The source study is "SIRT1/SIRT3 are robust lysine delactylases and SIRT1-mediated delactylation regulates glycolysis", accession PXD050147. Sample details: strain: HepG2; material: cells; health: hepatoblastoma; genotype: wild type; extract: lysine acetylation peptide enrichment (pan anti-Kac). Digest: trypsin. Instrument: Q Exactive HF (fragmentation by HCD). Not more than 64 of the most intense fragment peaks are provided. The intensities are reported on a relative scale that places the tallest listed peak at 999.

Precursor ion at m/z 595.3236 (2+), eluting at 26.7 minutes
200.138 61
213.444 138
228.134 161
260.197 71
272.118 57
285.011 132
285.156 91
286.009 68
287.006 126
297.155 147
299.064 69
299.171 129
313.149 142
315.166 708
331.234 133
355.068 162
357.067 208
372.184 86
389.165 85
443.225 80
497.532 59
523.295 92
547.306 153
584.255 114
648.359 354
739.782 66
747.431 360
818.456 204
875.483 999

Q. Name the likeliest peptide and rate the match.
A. SGK(+42.01)GAVTSEALK
Chance of being right: 0.99

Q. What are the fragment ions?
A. [(260.197, "y2"), (331.234, "y3"), (547.306, "y5"), (648.359, "y6"), (747.431, "y7"), (818.456, "y8"), (875.483, "y9"), (523.295, "y10(2+)"), (315.166, "b3"), (372.184, "b4"), (443.225, "b5"), (297.155, "b3-18"), (200.138, "internal-GK(+42.01)-28"), (228.134, "internal-GK(+42.01)"), (285.156, "internal-GK(+42.01)G"), (299.171, "internal-K(+42.01)GA"), (389.165, "internal-TSEA")]